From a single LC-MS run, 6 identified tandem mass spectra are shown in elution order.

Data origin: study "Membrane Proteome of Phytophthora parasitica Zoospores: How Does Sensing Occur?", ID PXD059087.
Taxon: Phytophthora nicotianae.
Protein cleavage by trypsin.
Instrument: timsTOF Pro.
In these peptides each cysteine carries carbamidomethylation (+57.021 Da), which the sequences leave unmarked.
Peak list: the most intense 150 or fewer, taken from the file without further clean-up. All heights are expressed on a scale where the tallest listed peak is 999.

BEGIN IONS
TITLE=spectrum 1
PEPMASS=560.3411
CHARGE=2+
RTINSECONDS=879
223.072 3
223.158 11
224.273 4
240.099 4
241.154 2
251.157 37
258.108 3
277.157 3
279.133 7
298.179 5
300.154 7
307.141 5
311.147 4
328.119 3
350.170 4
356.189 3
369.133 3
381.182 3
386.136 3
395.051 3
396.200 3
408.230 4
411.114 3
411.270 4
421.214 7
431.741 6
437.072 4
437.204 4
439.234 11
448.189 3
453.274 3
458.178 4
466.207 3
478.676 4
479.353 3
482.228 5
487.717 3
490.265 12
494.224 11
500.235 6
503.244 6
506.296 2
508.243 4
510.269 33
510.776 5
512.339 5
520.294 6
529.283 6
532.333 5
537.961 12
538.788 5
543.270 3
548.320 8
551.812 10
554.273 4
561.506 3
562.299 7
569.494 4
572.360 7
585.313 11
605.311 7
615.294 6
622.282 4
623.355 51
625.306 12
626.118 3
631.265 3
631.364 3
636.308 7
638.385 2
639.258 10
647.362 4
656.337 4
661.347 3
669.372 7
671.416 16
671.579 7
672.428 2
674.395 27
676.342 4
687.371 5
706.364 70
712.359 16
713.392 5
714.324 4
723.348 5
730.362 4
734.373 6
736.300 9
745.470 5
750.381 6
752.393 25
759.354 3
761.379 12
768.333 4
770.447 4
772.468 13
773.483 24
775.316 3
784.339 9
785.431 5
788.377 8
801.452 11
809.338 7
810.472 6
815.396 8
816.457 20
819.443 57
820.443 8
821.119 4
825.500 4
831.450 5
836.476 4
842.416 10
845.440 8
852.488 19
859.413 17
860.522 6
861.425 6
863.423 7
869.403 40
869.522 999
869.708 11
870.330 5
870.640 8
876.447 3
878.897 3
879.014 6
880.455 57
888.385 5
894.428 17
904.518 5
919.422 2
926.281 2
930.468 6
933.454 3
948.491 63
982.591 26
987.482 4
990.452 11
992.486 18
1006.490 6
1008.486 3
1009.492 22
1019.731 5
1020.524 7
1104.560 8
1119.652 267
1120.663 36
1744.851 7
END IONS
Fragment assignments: y5 = 572.360, y6 +V = 671.416, y7 +T = 772.468, y8 +P = 869.522, y9 +I = 982.591, b5 = 548.320, y8-NH3 = 852.488, a2 = 223.158, precursor-NH3++ = 551.812, PTVIVQ internal = 638.385
Match: HIPTVIVQGR
Conf.: highly likely, 90%
Competing matches: none
Chemical formula: C50H86N16O13; Mass error: +10.4 ppm; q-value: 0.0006

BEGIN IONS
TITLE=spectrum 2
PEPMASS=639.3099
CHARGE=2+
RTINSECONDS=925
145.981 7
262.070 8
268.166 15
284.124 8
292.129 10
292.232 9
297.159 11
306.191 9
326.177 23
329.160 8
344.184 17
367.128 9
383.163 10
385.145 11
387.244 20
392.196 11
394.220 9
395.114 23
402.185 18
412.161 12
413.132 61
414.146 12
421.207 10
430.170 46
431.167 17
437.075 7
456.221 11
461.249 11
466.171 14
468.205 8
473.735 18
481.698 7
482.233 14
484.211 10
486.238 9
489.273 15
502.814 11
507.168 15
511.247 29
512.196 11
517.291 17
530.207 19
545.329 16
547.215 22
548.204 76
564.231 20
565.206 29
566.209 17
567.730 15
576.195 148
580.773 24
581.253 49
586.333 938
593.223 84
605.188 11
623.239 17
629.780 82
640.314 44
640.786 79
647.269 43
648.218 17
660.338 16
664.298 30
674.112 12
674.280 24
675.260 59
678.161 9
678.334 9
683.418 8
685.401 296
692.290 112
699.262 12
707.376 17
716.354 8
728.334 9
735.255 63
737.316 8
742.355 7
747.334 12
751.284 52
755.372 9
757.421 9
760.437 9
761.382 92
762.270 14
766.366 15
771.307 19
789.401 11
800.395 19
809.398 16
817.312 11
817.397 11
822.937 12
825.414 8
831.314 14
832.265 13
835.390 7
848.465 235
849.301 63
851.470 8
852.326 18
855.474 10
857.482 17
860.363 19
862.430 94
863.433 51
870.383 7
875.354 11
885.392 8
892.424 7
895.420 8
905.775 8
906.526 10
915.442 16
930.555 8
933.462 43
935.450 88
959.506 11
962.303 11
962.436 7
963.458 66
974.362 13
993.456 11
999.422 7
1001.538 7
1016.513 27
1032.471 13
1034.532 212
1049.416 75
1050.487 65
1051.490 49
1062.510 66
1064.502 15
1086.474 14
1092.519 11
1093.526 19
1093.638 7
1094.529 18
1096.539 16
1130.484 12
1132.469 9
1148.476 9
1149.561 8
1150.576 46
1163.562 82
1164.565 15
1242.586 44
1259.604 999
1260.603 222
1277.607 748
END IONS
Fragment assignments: y5 = 586.333, y6 +V = 685.401, y7 +Y = 848.465, y9 +GE = 1034.532, y10 +D = 1149.561, b5 = 593.223, b6 +V = 692.290, y8-H2O = 959.506, y9-H2O = 1016.513, b4-NH3 = 413.132, b5-NH3 = 576.195, b6-H2O = 674.280, b6-NH3 = 675.260, b10-NH3 = 1086.474, a6 = 664.298
Match: QDGEYVPINSR
Conf.: almost certain, 99%
Competing matches: none
Chemical formula: C54H84N16O20; Mass error: +0.4 ppm; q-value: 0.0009

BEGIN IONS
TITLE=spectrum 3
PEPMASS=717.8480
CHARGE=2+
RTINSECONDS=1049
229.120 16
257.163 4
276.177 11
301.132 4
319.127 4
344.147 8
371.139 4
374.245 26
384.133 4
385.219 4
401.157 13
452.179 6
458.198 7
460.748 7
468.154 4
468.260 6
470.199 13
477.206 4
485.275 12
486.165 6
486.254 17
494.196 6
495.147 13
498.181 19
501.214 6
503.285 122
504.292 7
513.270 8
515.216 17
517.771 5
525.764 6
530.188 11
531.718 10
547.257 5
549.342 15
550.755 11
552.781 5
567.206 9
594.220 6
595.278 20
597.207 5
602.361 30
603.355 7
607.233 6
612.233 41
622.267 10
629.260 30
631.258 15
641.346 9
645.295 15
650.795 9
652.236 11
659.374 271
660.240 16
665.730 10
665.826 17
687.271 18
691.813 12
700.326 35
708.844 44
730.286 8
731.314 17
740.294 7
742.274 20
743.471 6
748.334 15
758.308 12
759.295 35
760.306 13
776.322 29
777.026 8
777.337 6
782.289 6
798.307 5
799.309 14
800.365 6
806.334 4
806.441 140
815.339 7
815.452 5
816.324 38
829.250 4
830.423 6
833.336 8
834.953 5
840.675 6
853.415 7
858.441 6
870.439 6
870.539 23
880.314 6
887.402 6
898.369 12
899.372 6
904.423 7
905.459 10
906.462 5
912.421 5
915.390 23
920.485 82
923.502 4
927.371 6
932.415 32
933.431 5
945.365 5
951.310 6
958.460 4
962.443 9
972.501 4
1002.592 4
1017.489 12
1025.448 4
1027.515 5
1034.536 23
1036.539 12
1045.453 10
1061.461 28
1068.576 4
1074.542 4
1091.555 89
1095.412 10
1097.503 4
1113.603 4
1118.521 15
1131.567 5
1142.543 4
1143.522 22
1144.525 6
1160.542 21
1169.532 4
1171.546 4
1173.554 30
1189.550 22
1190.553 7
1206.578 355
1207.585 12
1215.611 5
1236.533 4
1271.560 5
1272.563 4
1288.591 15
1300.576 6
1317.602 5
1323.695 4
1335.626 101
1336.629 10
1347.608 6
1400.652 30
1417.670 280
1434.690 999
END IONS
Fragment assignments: y3 +VQK = 374.245, y4 +E = 503.285, y5 +V = 602.361, y6 +G = 659.374, y7 +F = 806.441, y8 +N = 920.485, y8++ = 460.748, y9 +N = 1034.536, y9++ = 517.771, y10 +G = 1091.555, y11 +D = 1206.578, y12 +E = 1335.626, b2 +VE = 229.120, b3 +D = 344.147, b5 +GN = 515.216, b6 +N = 629.260, b7 +F = 776.322, b8 +G = 833.336, b9 +V = 932.415, b10 +E = 1061.461, b11 +V = 1160.542, b12 +Q = 1288.591, y2-H2O = 257.163, y4-H2O = 485.275, y4-NH3 = 486.254, y9-NH3 = 1017.489, y10-NH3 = 1074.542, y11-NH3 = 1189.550, y11-NH3++ = 595.278, y12-H2O = 1317.602, b5-NH3 = 498.181, b6-NH3 = 612.233, b7-H2O = 758.308, b7-NH3 = 759.295, b8-H2O = 815.339, b8-NH3 = 816.324, b9-NH3 = 915.390, b11-NH3 = 1143.522, b12-NH3 = 1271.560, a7 = 748.334, a9 = 904.423, precursor-H2O++ = 708.844, precursor = 1434.690, y4 13C = 504.292, b11-NH3 13C = 1144.525, y11-NH3 13C = 1190.553, y11 13C = 1207.585, b12-NH3 13C = 1272.563, y12 13C = 1336.629
Match: VEDGNNFGVEVQK
Conf.: almost certain, 99%
Competing matches: none
Chemical formula: C61H95N17O23; Mass error: +1.9 ppm; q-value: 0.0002; Protein match: 13 kDa ribonucleoprotein-associated protein (AM587_10015223, W2H673); Residues: 95-107

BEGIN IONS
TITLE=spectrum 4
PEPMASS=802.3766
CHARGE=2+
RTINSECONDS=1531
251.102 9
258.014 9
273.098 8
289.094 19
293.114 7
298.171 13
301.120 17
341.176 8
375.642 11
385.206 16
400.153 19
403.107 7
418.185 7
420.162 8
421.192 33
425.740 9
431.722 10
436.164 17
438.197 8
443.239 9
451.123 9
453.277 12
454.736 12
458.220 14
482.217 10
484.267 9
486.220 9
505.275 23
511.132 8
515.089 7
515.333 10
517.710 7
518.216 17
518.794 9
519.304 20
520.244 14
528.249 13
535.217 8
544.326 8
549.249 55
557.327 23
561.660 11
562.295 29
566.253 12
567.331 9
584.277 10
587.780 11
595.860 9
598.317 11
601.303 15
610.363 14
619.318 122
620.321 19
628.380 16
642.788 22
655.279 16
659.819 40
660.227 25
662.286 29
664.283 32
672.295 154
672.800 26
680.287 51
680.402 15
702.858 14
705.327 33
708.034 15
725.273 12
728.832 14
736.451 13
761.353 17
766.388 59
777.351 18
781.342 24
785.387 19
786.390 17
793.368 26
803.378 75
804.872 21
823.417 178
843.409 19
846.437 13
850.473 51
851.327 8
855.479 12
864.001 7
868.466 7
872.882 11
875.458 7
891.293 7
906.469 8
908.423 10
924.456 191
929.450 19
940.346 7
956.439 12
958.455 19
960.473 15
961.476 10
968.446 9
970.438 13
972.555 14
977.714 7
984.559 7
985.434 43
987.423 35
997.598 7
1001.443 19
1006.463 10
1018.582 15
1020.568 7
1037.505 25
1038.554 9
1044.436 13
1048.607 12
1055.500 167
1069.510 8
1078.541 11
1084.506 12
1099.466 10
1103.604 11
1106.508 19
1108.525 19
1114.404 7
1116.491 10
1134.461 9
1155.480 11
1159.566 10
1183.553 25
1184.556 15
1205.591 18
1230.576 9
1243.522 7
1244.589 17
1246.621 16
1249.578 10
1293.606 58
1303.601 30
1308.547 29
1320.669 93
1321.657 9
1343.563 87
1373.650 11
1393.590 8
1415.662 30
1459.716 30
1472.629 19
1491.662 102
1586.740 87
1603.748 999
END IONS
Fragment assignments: y4 = 505.275, y5 +G = 562.295, y6 +G = 619.318, y7 +F = 766.388, y8 +G = 823.417, y9 +T = 924.456, y10 +M = 1055.500, y10++ = 528.249, y11 +Q = 1183.553, y12 +C = 1343.563, y12++ = 672.295, b3 +IFC = 421.192, b4 +Q = 549.249, b5 +M = 680.287, b6 +T = 781.342, b8 +GF = 985.434, b10 +GG = 1099.466, y6-H2O = 601.303, y10-H2O = 1037.505, y13-H2O = 1472.629, b5-H2O = 662.286, precursor-H2O++ = 793.368, precursor = 1603.748, FCQ internal = 436.164, y6 13C = 620.321, y12++ 13C = 672.800, y11 13C = 1184.556
Match: IFCQMTGFGGTTQR
Conf.: almost certain, 99%
Competing matches: none
Chemical formula: C68H106N20O21S2; Mass error: +6.5 ppm; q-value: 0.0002

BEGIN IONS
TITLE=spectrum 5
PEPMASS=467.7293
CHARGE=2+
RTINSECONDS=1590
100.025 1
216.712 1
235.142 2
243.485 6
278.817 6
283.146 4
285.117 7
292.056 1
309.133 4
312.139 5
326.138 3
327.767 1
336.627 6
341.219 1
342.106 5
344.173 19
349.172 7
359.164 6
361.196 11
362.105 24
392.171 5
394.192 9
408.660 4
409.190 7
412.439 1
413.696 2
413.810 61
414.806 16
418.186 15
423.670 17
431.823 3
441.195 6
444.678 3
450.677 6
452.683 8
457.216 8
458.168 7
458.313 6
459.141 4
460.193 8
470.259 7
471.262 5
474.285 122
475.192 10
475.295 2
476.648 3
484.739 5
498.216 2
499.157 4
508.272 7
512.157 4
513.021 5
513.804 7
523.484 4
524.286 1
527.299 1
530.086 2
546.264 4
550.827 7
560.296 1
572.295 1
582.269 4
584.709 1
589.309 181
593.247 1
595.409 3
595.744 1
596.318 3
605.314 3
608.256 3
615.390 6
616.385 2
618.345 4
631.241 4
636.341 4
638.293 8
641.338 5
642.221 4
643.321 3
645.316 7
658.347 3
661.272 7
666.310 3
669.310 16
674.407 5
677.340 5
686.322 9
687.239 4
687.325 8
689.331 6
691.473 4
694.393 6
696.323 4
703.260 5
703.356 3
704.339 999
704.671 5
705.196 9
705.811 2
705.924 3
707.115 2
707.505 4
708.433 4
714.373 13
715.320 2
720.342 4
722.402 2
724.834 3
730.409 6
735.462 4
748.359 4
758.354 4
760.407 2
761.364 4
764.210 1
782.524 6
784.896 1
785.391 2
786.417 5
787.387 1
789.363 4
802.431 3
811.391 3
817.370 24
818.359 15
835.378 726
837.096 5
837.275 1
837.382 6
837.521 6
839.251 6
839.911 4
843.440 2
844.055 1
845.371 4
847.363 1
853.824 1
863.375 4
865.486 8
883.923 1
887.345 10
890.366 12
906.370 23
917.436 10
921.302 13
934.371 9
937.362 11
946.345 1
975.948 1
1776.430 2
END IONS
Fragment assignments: y2 +WR = 361.196, y3 +L = 474.285, y4 +D = 589.309, y5 +D = 704.339, y6 +M = 835.378, y6++ = 418.186, y2-NH3 = 344.173, y5-H2O = 686.322, y6-H2O = 817.370, y6-NH3 = 818.359, y6-H2O++ = 409.190, MDD internal = 362.105, y5-H2O 13C = 687.325
Match: VMDDLWR
Conf.: almost certain, 99%
Competing matches: none
Chemical formula: C41H63N11O12S; Mass error: +6.6 ppm; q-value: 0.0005

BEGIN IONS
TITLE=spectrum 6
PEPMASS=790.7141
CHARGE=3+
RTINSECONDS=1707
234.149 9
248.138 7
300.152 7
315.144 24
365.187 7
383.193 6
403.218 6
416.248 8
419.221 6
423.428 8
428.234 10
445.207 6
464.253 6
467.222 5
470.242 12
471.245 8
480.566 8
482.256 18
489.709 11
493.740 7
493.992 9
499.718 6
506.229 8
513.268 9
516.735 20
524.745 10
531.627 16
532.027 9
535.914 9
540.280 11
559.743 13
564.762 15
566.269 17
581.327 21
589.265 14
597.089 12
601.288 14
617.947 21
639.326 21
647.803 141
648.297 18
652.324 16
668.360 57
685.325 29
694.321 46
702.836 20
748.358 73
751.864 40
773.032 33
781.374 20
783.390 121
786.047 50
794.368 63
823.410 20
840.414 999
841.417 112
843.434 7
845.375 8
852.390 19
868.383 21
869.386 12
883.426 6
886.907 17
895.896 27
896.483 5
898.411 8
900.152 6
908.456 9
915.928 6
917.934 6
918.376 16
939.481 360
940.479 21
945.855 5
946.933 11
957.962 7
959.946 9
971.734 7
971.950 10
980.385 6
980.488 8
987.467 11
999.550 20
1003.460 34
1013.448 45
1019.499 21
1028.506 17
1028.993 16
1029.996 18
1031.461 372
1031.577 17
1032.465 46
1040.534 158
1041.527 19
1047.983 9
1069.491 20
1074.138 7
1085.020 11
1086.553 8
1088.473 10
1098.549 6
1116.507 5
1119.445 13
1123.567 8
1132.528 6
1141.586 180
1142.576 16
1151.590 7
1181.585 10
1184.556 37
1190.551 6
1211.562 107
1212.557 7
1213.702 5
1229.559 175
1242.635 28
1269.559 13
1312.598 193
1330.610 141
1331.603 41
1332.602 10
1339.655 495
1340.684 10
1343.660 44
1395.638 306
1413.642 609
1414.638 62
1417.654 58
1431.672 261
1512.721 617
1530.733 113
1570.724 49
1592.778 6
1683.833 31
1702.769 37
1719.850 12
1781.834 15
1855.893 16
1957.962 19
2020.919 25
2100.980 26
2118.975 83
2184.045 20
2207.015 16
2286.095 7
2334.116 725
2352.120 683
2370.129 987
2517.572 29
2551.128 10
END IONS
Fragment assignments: y2 +SK = 234.149, y5 +FTV = 581.327, y6 +S = 668.360, y7 +D = 783.390, y8 +G = 840.414, y9 +V = 939.481, y9++ = 470.242, y10 +T = 1040.534, y11 +T = 1141.586, y12 +T = 1242.635, y13 +P = 1339.655, y14++ +Y = 751.864, y17 +HES = 1855.893, y18++ +S = 971.950, y19++ +L = 1028.506, y20 +Q = 2184.045, b2 +WQ = 315.144, b3 +L = 428.234, b5 +SH = 652.324, b6 +E = 781.374, b7 +S = 868.383, b8 +Y = 1031.461, b9++ +P = 564.762, b10 +T = 1229.559, b11 +T = 1330.610, b12 +T = 1431.672, b13 +V = 1530.733, b14++ +G = 794.368, b15 +D = 1702.769, y4-H2O = 416.248, y7-H2O++ = 383.193, y11-H2O = 1123.567, y19-H2O++ = 1019.499, b8-H2O = 1013.448, b10-H2O = 1211.562, b11-H2O = 1312.598, b12-H2O = 1413.642, b13-H2O = 1512.721, b14-NH3 = 1570.724, b16-NH3++ = 886.907, b17-H2O++ = 959.946, b18-NH3 = 2020.919, b19-H2O = 2118.975, b20-NH3 = 2207.015, a8 = 1003.460, precursor = 2370.129, TTTV internal = 403.218, y8 13C = 841.417, b7 13C = 869.386, y9 13C = 940.479, b8 13C = 1032.465, b10-H2O 13C = 1212.557, b11 13C = 1331.603, b11 13C2 = 1332.602, b12-H2O 13C = 1414.638
Match: WQLSHESYPTTTVGDSFTVSK
Conf.: almost certain, 99%
Competing matches: none
Chemical formula: C106H156N26O36; Mass error: +1.2 ppm; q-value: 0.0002